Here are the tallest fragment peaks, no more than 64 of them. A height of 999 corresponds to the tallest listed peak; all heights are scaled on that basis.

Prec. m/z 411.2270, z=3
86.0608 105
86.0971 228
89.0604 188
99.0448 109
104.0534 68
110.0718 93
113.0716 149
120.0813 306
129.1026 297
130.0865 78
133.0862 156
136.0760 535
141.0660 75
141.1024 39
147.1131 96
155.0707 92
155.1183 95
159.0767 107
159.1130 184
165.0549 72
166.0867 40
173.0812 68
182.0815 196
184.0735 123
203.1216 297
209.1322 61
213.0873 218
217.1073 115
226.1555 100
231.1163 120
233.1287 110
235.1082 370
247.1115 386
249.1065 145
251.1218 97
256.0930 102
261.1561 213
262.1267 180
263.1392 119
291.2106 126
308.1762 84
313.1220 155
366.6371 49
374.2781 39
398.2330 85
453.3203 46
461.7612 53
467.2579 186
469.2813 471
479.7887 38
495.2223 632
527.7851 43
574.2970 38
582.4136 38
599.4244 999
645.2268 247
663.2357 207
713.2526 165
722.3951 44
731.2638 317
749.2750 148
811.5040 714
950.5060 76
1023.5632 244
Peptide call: GTDFPDPKVKK
Match confidence: high, 99%
Mods: none
Theoretical neutral mass: 1230.6608 Da
Precursor mass error: -1.4 ppm
Bonds covered: 6 of 10
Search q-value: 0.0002
From protein: F-box only protein 6 (FBXO6, Q9NRD1)
Precursor neutral mass: 1230.659 Da
Ion assignments: 599.4244 -> y5, 811.5040 -> y7, 120.0813 -> imm. F, 129.1026 -> y1-H2O, 159.0767 -> b2, 256.0930 -> b3-H2O, 147.1131 -> y1, 130.0865 -> y1-NH3, 141.0660 -> b2-H2O, 453.3203 -> PKVK internal, 374.2781 -> y3, 479.7887 -> y8(2+)

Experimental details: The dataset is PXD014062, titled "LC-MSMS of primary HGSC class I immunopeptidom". The sample was sourced from Homo sapiens. The sample: material: ovarian tumor tissue; clinical group: high-grade serous ovarian carcinoma; extract: MHC class I immunoprecipitated peptides (W6/32). The experiment did not involve protease digestion of the sample. For these measurements the instrument was Q Exactive HF.